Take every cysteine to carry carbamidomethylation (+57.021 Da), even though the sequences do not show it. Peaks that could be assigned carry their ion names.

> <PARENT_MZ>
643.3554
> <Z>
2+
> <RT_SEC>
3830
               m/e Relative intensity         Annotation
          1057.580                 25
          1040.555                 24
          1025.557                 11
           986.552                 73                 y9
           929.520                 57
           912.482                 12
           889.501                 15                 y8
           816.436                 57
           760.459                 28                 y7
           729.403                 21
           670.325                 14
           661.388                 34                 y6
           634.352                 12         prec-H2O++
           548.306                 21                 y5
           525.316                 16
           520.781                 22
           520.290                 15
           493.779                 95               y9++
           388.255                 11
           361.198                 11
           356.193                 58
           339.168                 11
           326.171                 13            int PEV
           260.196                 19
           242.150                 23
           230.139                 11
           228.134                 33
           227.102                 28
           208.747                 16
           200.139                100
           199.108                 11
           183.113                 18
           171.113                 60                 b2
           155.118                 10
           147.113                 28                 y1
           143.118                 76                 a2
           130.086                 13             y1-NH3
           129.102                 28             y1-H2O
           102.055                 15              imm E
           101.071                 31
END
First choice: GLEPEVINSTVK
Certainty: 99%
Molecular formula: C56H96N14O20
Matched intensity: 44%
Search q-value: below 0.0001
From protein: 23S rRNA (Uracil-5-)-methyltransferase RumA (BSQ49_01930, A0A3Q8CC92)
Protein positions: 389-400
Order taken from the database: G1-L2, N8-V11
Likely also present: NLQLSGFHQLK [z=2] - 228.134 -> b2 | 260.196 -> y2 | 356.193 -> b3 | 388.255 -> y3 | 525.316 -> y4 | 729.403 -> y6 | 816.436 -> y7 | 929.520 -> y8 | 1057.580 -> y9

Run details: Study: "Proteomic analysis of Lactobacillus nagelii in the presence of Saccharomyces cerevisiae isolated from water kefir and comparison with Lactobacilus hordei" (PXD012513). Experimental condition: organism: Liquorilactobacillus hordei; strain: TMW 1.1822; material: whole culture cells; treatment: none (single culture); time: 10 hour; medium: water kefir medium. The proteins were cleaved with trypsin. For these measurements the instrument was Q Exactive HF and fragmentation was done by HCD.